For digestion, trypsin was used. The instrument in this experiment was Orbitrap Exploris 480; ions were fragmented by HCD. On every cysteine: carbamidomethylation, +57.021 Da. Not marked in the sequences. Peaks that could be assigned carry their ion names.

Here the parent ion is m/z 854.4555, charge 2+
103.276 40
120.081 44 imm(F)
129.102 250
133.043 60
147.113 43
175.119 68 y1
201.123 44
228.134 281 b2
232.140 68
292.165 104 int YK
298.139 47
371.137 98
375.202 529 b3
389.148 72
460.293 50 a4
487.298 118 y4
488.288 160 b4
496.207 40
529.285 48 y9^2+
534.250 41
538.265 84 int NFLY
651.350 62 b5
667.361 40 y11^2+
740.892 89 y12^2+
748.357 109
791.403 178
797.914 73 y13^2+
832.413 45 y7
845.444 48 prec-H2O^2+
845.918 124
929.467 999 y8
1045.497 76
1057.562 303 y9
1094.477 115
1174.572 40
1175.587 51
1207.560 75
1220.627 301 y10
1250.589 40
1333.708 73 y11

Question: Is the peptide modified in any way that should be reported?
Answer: None.

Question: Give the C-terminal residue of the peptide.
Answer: Arginine [R].

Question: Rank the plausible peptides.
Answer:
1. INFLYKPTEDLQAR (0.99)
Further peaks fit a co-eluting peptide: EVCLLNQENIM[Oxidation]DSK [z=2] - 147.113 is y1, 389.148 is b3, 496.207 is y4, 1094.477 is y9, 1207.560 is y10